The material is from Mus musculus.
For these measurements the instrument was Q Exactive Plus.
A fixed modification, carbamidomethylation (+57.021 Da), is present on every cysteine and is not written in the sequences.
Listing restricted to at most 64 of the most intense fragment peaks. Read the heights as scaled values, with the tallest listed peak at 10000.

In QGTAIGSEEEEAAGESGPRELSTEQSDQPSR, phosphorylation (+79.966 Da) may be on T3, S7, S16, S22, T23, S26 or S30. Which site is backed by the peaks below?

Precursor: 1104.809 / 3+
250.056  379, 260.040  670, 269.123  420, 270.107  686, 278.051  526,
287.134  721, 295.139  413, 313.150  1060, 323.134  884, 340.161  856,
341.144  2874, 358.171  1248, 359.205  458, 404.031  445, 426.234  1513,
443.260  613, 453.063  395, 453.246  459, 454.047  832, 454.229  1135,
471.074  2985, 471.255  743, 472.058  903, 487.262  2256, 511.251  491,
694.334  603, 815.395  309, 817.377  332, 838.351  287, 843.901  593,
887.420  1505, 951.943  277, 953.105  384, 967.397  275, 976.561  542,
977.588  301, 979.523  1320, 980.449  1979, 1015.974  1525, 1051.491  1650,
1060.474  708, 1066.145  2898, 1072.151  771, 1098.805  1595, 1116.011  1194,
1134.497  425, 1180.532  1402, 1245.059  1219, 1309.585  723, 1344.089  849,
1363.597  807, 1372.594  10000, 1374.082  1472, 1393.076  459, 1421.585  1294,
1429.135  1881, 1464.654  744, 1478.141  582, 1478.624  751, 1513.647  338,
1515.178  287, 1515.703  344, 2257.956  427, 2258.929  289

The fragment evidence, b_4 at 358.171, b_5 at 471.255 and y_26++ at 1421.585, agrees with S7 but not with T3. Checked against y_18++ at 980.449, y_19++ at 1015.974 and y_20++ at 1051.491: S7 fits, no fit for S16. y_18++ at 980.449, y_19++ at 1015.974 and y_20++ at 1051.491 will fit S7 but will not fit S22. The modification is on S7: QGTAIGS(ph)EEEEAAGESGPRELSTEQSDQPSR.

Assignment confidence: very high
What each peak is: b_3-H2O (269.12), b_3-NH3 (270.11), b_3 (287.13), int(QPS-H2O) (295.14), int(QPS) (313.15), b_4-H2O (340.16), b_4-NH3 (341.14), b_4 (358.17), y_3 (359.21), a_5 (443.26), b_5-H2O (453.25), b_5-NH3 (454.23), b_5 (471.26), y_4 (487.26), b_6-NH3 (511.25), y_14++ (815.40), y_7 (817.38), y_15++ (843.90), y_16++ (887.42), y_17++ (951.94), y_18++ (980.45), y_19++ (1015.97), y_20++ (1051.49), parent-H3PO4+++ (1072.15), parent-H2O+++ (1098.81), y_21++ (1116.01), y_10 (1134.50), y_22++ (1180.53), y_23++ (1245.06), y_24++ (1309.59), y_25-H3PO4++ (1344.09), y_26-H3PO4++ (1372.59), y_25++ (1393.08), y_26++ (1421.59), y_27-H3PO4++ (1429.14), y_28-H3PO4++ (1464.65), y_28++ (1513.65), y_29-H3PO4++ (1515.18), y_13-NH3 (1515.70)